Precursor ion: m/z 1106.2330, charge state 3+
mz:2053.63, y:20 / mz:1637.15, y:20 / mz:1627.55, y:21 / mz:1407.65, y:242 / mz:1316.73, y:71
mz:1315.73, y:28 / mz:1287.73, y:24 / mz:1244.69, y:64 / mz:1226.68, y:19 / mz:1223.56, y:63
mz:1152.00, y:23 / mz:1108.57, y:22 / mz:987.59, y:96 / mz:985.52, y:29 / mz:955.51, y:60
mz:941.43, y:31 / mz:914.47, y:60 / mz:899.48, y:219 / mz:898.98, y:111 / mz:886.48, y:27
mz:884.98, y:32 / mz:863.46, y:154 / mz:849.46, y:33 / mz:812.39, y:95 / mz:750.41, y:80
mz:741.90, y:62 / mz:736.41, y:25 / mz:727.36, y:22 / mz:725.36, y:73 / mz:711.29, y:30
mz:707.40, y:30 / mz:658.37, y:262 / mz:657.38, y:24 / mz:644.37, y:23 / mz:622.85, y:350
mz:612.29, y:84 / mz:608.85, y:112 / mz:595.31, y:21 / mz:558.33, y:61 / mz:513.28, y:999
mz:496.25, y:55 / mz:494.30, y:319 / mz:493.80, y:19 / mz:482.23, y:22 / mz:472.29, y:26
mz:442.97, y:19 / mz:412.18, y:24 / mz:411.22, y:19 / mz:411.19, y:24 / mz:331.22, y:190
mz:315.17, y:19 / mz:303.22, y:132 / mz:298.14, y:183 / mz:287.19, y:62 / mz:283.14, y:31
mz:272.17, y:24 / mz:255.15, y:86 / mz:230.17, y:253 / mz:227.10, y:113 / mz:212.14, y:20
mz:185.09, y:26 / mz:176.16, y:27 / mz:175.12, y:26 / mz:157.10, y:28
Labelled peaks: 175.12 y1 | 272.17 y2 | 513.28 y5 | 725.36 y7 | 812.39 y8 | 941.43 y9 | 1223.56 y12 | 612.29 y12(2+) | 1407.65 y14 | 331.22 b1 | 987.59 b5 | 494.30 b5(2+) | 558.33 b6(2+) | 1244.69 b7 | 622.85 b7(2+) | 1315.73 b8 | 658.37 b8(2+) | 750.41 b10(2+) | 863.46 b12(2+) | 898.98 b13(2+) | 955.51 b14(2+) | 255.15 y2-NH3 | 496.25 y5-NH3 | 1226.68 b7-H2O | 303.22 a1 | 1287.73 a8 | 157.10 internal PS-CO | 185.09 internal PS | 227.10 internal PE | 283.14 internal PGQ | 298.14 internal EAP | 411.19 internal PSPE | 411.22 internal PEAL | 412.18 internal PGQE | 482.23 internal PSPEA | 595.31 internal PSPEAL | 657.38 internal PSK(+229.16)D | 914.47 internal PSK(+229.16)DQE | 230.17 intact tag | 899.48 b13(2+) 13C
Matches:
#1 (+229.16)-TPSK(+229.16)DQEAPSPEALPSPGQESPDGPSPR [99%]
Chemical formula: C136[13C]8H228N36[15N]2O51
Backbone bonds with an ion: 16 of 27
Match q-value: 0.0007
Protein: Striated muscle-specific serine/threonine-protein kinase (Speg, Q62407)
Taxon: Mus musculus
Neutral mass: 3315.677 Da
Order taken from the database: P2-D5, P9-S10, P11-E12, P15-S16, P17-Q19, P22-D23, G24-S26

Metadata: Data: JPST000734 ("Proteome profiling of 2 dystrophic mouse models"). Organism: Mus musculus. Conditions of this sample: strain: C57BL/6 background; material: tibialis anterior muscle; health: mixed: healthy and Duchenne muscular dystrophy models; time: 80 weeks of age; multiplexed genotypes: wild type, mdx, mdx52 (3 mice each); fraction: IEF fraction 27. Protease for the digest: trypsin. Spectra were recorded on Q Exactive using HCD fragmentation.